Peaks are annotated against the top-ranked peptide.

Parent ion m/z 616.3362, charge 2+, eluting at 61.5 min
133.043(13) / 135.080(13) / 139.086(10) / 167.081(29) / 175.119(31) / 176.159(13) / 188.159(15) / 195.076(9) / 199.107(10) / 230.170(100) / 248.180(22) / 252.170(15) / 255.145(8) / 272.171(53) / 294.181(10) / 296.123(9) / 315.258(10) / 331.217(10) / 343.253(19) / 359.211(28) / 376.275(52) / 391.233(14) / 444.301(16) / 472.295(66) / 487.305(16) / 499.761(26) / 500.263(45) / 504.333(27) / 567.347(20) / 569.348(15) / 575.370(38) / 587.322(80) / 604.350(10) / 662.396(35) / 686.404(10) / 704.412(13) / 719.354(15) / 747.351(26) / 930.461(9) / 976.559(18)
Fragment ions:
| m/z | ion |
|---|---|
| 175.12 | y_1 |
| 230.17 | cleaved tag |
| 255.15 | y_2-NH3 |
| 272.17 | y_2 |
| 315.26 | a_1 |
| 343.25 | b_1 |
| 444.30 | a_2 |
| 472.30 | b_2 |
| 567.35 | parent-H3PO4^2+ |
| 569.35 | b_3 |
| 662.40 | y_6-H3PO4 |
Matches:
#1 [TMT6plex]-LEPPLT[Phospho]PR (firm, 99%)
Mods: a TMT 6/10/11-plex tag on the N-terminus and phosphorylation on T6; Elemental formula: C50[13C]4H92N12[15N]O17P; Organism: Homo sapiens; Observed mass: 1230.658 Da

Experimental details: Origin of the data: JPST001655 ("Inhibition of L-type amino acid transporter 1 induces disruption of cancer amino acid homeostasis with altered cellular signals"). The sample was prepared from Homo sapiens. Sample details: material: biliary tract cancer cells; strain: KKU-055; time: 30 min; extract: Fe(III)-IMAC phosphopeptide enrichment. Digestion was done with trypsin. What were the spectra measured on? Q Exactive.